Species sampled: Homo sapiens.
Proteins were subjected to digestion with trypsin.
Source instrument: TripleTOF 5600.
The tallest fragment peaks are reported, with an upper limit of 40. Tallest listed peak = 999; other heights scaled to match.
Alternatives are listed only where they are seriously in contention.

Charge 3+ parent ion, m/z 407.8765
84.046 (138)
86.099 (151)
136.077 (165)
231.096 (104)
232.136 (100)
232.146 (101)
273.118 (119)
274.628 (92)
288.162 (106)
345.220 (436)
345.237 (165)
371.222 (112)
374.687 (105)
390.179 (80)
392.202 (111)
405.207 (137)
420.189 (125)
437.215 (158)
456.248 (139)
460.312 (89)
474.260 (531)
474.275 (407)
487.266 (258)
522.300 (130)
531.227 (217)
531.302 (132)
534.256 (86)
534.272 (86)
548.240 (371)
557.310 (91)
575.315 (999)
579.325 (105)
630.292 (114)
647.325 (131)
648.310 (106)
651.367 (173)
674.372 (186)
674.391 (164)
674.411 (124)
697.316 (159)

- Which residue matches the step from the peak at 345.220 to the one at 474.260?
  The residue mass of glutamate (E) is 129.043, which matches the gap of 129.040.

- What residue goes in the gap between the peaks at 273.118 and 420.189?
  The residue matching the gap of 147.071 is phenylalanine (F), residue mass 147.068.

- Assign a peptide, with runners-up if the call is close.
  TGNFQVTELGR, probability 99%

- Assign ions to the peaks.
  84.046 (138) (immonium E-H2O)
86.099 (151) (immonium L/I)
136.077 (165) (unassigned)
231.096 (104) (int. TE)
232.136 (100) (unassigned)
232.146 (101) (unassigned)
273.118 (119) (b3)
274.628 (92) (unassigned)
288.162 (106) (y5^2)
345.220 (436) (y3)
345.237 (165) (unassigned)
371.222 (112) (unassigned)
374.687 (105) (unassigned)
390.179 (80) (int. NFQ)
392.202 (111) (unassigned)
405.207 (137) (unassigned)
420.189 (125) (b4)
437.215 (158) (unassigned)
456.248 (139) (y4-H2O)
460.312 (89) (unassigned)
474.260 (531) (y4)
474.275 (407) (unassigned)
487.266 (258) (unassigned)
522.300 (130) (unassigned)
531.227 (217) (b5-NH3)
531.302 (132) (unassigned)
534.256 (86) (unassigned)
534.272 (86) (unassigned)
548.240 (371) (b5)
557.310 (91) (y5-H2O)
575.315 (999) (y5)
579.325 (105) (unassigned)
630.292 (114) (b6-NH3)
647.325 (131) (b6)
648.310 (106) (unassigned)
651.367 (173) (unassigned)
674.372 (186) (unassigned)
674.391 (164) (y6)
674.411 (124) (unassigned)
697.316 (159) (unassigned)

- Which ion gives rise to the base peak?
  The signal at m/z 575.315 corresponds to y5, namely the last 5 residues (TELGR), charge 1+.

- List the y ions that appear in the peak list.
  y3, y4, y5 and y6.